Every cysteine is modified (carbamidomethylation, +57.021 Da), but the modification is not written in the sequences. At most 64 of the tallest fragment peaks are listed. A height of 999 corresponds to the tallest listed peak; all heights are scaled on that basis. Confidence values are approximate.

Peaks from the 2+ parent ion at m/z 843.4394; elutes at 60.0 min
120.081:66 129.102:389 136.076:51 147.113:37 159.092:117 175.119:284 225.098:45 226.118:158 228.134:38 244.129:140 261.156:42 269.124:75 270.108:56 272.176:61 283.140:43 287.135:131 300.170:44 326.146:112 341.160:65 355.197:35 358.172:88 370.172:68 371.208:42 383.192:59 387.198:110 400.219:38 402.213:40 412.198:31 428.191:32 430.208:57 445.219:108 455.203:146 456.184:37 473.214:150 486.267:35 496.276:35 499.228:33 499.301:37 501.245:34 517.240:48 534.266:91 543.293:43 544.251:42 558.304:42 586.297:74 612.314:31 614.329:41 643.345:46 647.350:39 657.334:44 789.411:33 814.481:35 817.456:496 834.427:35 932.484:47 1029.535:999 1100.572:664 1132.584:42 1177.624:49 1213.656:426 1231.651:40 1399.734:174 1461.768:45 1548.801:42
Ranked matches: {"[+43.0058]-DKWLAPDGLIFPDR": "high"}
Precursor error: +4.1 ppm
Bonds covered: 10 of 13
Source protein: Protein arginine N-methyltransferase 1 (PRMT1, Q99873)
Location: 182-195
Species: Homo sapiens
Neutral mass: 1684.864 Da
Order taken from the database: D1-K2, G8-L9, P12-D13
Marked peaks: y_9 at 1029.535; y_10 at 1100.572; y_7 at 817.456; y_11 at 1213.656; y_1 at 175.119; y_12 at 1399.734; b_3 at 473.214; b_3-H2O at 455.203; b_2 at 287.135; immonium W at 159.092; y_3 at 387.198; a_3 at 445.219; y_4 at 534.266; b_2-H2O at 269.124; b_4 at 586.297; y_3-NH3 at 370.172; immonium F at 120.081; int WL-CO at 272.176; int PDGL at 383.192; b_2-NH3 at 270.108; y_4-NH3 at 517.240; y_8 at 932.484; int PDGLIF at 643.345; b_5 at 657.334; int WL at 300.170; int WLA at 371.208; a_4 at 558.304; y_5 at 647.350; int KWLA at 499.301; b_3-NH3 at 456.184; int PDGLI at 496.276; prec-H2O²⁺ at 834.427

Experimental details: The biological source of the sample is Homo sapiens. Sample conditions: clinical group: histologically normal; time: fetal; material: heart; extract: basic reversed-phase peptide fractionation; method: basic reversed-phase fractionation, LTQ Orbitrap Elite; fraction: 14. The peptides result from digestion with trypsin. Fragment ions were generated by HCD.